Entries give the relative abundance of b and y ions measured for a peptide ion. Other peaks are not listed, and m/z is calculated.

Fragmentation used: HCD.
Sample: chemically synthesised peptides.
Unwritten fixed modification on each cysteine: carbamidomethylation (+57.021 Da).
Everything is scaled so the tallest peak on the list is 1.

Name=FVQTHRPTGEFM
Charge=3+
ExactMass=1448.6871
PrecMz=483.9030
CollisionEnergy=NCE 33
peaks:
1. 150.058 1.00 (y(1))
2. 247.144 0.20 (b(2))
3. 297.127 0.14 (y(2))
4. 375.203 0.11 (b(3))
5. 385.209 0.02 (b(6) 2+)
6. 476.250 0.03 (b(4))
7. 484.259 0.09 (b(8) 2+)
8. 487.729 0.01 (y(8) 2+)
9. 512.770 0.08 (b(9) 2+)
10. 577.291 0.99 (b(10) 2+)
11. 613.309 0.02 (b(5))
12. 650.825 0.14 (b(11) 2+)
13. 651.817 0.01 (y(11) 2+)
14. 769.410 0.10 (b(6))
15. 1024.532 0.01 (b(9))
16. 1153.575 0.15 (b(10))

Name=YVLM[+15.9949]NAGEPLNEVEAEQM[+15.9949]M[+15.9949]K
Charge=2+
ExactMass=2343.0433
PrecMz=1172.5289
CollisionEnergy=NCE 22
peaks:
1. 294.148 0.05 (y(2))
2. 376.223 0.02 (b(3))
3. 441.184 0.07 (y(3))
4. 523.258 0.07 (b(4))
5. 569.242 0.10 (y(4))
6. 637.301 0.07 (b(5))
7. 698.285 0.12 (y(5))
8. 708.339 0.20 (b(6))
9. 765.360 0.05 (b(7))
10. 769.322 0.17 (y(6))
11. 894.403 0.57 (b(8))
12. 898.365 0.21 (y(7))
13. 911.403 0.02 (y(16) 2+)
14. 984.921 0.20 (y(17) 2+)
15. 997.433 0.10 (y(8))
16. 1041.463 0.44 (y(18) 2+)
17. 1104.539 0.10 (b(10))
18. 1126.475 0.07 (y(9))
19. 1218.582 0.04 (b(11))
20. 1240.518 0.16 (y(10))
21. 1347.625 0.06 (b(12))
22. 1446.693 0.12 (b(13))
23. 1450.655 1.00 (y(12))
24. 1575.736 0.08 (b(14))
25. 1579.698 0.07 (y(13))
26. 1636.719 0.28 (y(14))
27. 1646.773 0.06 (b(15))
28. 1707.756 0.09 (y(15))
29. 1775.816 0.06 (b(16))
30. 1821.799 0.08 (y(16))

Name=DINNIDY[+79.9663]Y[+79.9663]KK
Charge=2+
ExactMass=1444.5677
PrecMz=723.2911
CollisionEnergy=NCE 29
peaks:
1. 147.113 0.10 (y(1))
2. 229.118 0.25 (b(2))
3. 275.208 0.02 (y(2))
4. 343.161 0.13 (b(3))
5. 457.204 0.27 (b(4))
6. 495.193 0.04 (y(6) 2+)
7. 518.237 0.05 (y(3))
8. 552.214 0.11 (y(7) 2+)
9. 570.288 0.11 (b(5))
10. 609.236 0.80 (y(8) 2+)
11. 665.778 0.16 (y(9) 2+)
12. 761.267 0.23 (y(4))
13. 876.294 1.00 (y(5))
14. 989.378 0.36 (y(6))
15. 1103.421 0.32 (y(7))
16. 1217.464 0.22 (y(8))

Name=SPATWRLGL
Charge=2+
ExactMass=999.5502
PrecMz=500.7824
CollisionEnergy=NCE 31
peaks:
1. 132.102 0.04 (y(1))
2. 185.092 0.32 (b(2))
3. 189.123 0.02 (y(2))
4. 256.129 0.13 (b(3))
5. 350.182 0.02 (b(6) 2+)
6. 357.177 0.03 (b(4))
7. 373.221 0.01 (y(6) 2+)
8. 435.235 0.01 (b(8) 2+)
9. 457.266 0.34 (y(8) 2+)
10. 458.309 0.10 (y(4))
11. 644.388 0.42 (y(5))
12. 699.357 0.03 (b(6))
13. 745.436 0.77 (y(6))
14. 816.473 1.00 (y(7))
15. 913.525 0.06 (y(8))

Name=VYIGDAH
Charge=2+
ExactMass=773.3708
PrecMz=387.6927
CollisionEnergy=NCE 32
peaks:
1. 156.077 1.00 (y(1))
2. 227.114 0.44 (y(2))
3. 263.139 0.13 (b(2))
4. 342.141 0.09 (y(3))
5. 399.162 0.39 (y(4))
6. 512.246 0.38 (y(5))
7. 675.310 0.13 (y(6))

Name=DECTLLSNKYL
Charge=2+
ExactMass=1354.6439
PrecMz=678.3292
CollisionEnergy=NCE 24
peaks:
1. 132.102 0.41 (y(1))
2. 245.077 0.33 (b(2))
3. 295.165 0.59 (y(2))
4. 405.107 0.37 (b(3))
5. 423.260 0.22 (y(3))
6. 506.155 0.22 (b(4))
7. 531.250 0.15 (b(9) 2+)
8. 537.303 0.19 (y(4))
9. 556.294 0.22 (y(9) 2+)
10. 612.782 0.19 (b(10) 2+)
11. 619.239 0.44 (b(5))
12. 624.335 1.00 (y(5))
13. 732.323 0.56 (b(6))
14. 737.419 0.85 (y(6))
15. 819.355 0.15 (b(7))
16. 850.503 0.30 (y(7))
17. 933.398 0.11 (b(8))
18. 951.551 0.37 (y(8))
19. 1061.493 0.30 (b(9))
20. 1111.582 0.19 (y(9))
21. 1224.557 0.30 (b(10))

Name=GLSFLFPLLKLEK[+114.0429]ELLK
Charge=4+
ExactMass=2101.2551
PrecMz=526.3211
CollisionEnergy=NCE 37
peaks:
1. 147.113 0.29 (y(1))
2. 171.113 0.32 (b(2))
3. 258.145 0.15 (b(3))
4. 260.197 0.22 (y(2))
5. 373.281 0.10 (y(3))
6. 405.213 0.12 (b(4))
7. 479.973 0.27 (y(11) 3+)
8. 502.324 0.11 (y(4))
9. 518.297 0.10 (b(5))
10. 557.845 0.23 (y(8) 2+)
11. 558.844 0.03 (b(10) 2+)
12. 614.387 0.40 (y(9) 2+)
13. 615.386 0.06 (b(11) 2+)
14. 665.366 0.02 (b(6))
15. 670.929 0.26 (y(10) 2+)
16. 719.456 1.00 (y(11) 2+)
17. 744.461 0.14 (y(5))
18. 792.990 0.25 (y(12) 2+)
19. 849.532 0.05 (y(13) 2+)
20. 873.504 0.25 (y(6))
21. 875.503 0.02 (b(8))
22. 986.588 0.47 (y(7))
23. 988.587 0.05 (b(9))
24. 1114.683 0.30 (y(8))
25. 1116.682 0.04 (b(10))
26. 1227.767 0.17 (y(9))
27. 1229.766 0.03 (b(11))
28. 1340.851 0.04 (y(10))
29. 1437.904 0.05 (y(11))

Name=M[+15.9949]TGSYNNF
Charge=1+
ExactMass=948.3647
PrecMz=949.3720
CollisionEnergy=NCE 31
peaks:
1. 249.090 1.00 (b(2))
2. 280.129 0.13 (y(2))
3. 306.112 0.18 (b(3))
4. 393.144 0.61 (b(4))
5. 394.172 0.21 (y(3))
6. 556.207 0.13 (b(5))
7. 670.250 0.20 (b(6))

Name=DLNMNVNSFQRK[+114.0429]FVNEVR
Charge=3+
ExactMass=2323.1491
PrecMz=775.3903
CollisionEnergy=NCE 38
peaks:
1. 175.119 0.55 (y(1))
2. 229.118 0.51 (b(2))
3. 274.187 0.72 (y(2))
4. 343.161 0.46 (b(3))
5. 403.230 0.06 (y(3))
6. 517.273 0.15 (y(4))
7. 581.328 0.06 (y(8) 2+)
8. 616.341 0.18 (y(5))
9. 645.357 0.06 (y(9) 2+)
10. 718.891 0.12 (y(10) 2+)
11. 762.408 0.30 (y(11) 2+)
12. 763.410 0.27 (y(6))
13. 819.429 0.87 (y(12) 2+)
14. 868.963 0.67 (y(13) 2+)
15. 925.985 1.00 (y(14) 2+)
16. 991.505 0.53 (y(15) 2+)
17. 1005.548 0.22 (y(7))
18. 1048.526 0.65 (y(16) 2+)

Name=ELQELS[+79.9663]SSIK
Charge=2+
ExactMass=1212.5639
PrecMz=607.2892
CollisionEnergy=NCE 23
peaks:
1. 147.113 0.20 (y(1))
2. 243.134 0.25 (b(2))
3. 347.229 0.09 (y(3))
4. 371.193 0.21 (b(3))
5. 486.226 0.66 (y(8) 2+)
6. 500.235 0.19 (b(4))
7. 542.768 0.08 (y(9) 2+)
8. 601.259 1.00 (y(5))
9. 613.319 0.10 (b(5))
10. 714.343 0.71 (y(6))
11. 843.386 0.75 (y(7))
12. 971.445 0.13 (y(8))

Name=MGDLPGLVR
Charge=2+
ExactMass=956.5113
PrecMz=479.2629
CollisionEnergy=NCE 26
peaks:
1. 175.119 0.02 (y(1))
2. 189.069 0.09 (b(2))
3. 271.176 0.06 (y(5) 2+)
4. 274.187 0.02 (y(2))
5. 304.096 0.55 (b(3))
6. 327.719 0.02 (y(6) 2+)
7. 417.180 0.09 (b(4))
8. 444.293 0.05 (y(4))
9. 514.233 0.01 (b(5))
10. 541.346 1.00 (y(5))
11. 654.430 0.11 (y(6))
12. 769.457 0.13 (y(7))
13. 826.478 0.29 (y(8))

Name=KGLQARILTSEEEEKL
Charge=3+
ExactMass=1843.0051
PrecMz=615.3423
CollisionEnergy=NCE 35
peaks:
1. 132.102 0.42 (y(1))
2. 186.124 0.16 (b(2))
3. 260.197 0.84 (y(2))
4. 299.208 0.11 (b(3))
5. 327.706 0.11 (b(6) 2+)
6. 389.239 0.21 (y(3))
7. 440.790 0.16 (b(8) 2+)
8. 491.314 0.16 (b(9) 2+)
9. 518.282 0.05 (y(4))
10. 534.830 0.16 (b(10) 2+)
11. 599.351 0.53 (b(11) 2+)
12. 647.325 0.05 (y(5))
13. 663.872 1.00 (b(12) 2+)
14. 728.394 0.90 (b(13) 2+)
15. 773.410 0.11 (y(13) 2+)
16. 792.915 0.47 (b(14) 2+)
17. 829.952 0.11 (y(14) 2+)
18. 858.462 0.47 (y(15) 2+)
19. 880.573 0.16 (b(8))
20. 964.447 0.11 (y(8))
21. 1197.695 0.16 (b(11))

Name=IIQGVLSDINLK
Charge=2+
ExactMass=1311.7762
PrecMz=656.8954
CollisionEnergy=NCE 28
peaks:
1. 147.113 0.06 (y(1))
2. 227.175 0.41 (b(2))
3. 260.197 0.05 (y(2))
4. 355.234 0.26 (b(3))
5. 374.240 0.15 (y(3))
6. 401.737 0.05 (y(7) 2+)
7. 412.255 0.19 (b(4))
8. 487.324 0.16 (y(4))
9. 511.324 0.16 (b(5))
10. 543.811 0.35 (y(10) 2+)
11. 600.353 0.09 (y(11) 2+)
12. 602.351 0.18 (y(5))
13. 624.408 0.04 (b(6))
14. 689.383 0.70 (y(6))
15. 802.467 0.91 (y(7))
16. 826.467 0.01 (b(8))
17. 901.535 0.19 (y(8))
18. 958.557 1.00 (y(9))
19. 1086.615 0.55 (y(10))
20. 1199.699 0.03 (y(11))

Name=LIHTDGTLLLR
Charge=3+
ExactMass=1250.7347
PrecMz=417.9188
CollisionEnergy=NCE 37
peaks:
1. 175.119 0.72 (y(1))
2. 201.147 0.02 (y(3) 2+)
3. 227.175 0.14 (b(2))
4. 288.203 0.72 (y(2))
5. 364.234 0.26 (b(3))
6. 401.287 1.00 (y(3))
7. 465.282 0.04 (b(4))
8. 514.371 0.38 (y(4))
9. 580.309 0.05 (b(5))
10. 615.419 0.02 (y(5))
11. 637.330 0.08 (b(6))
12. 672.440 0.04 (y(6))
13. 738.378 0.05 (b(7))
14. 787.467 0.02 (y(7))
15. 888.515 0.04 (y(8))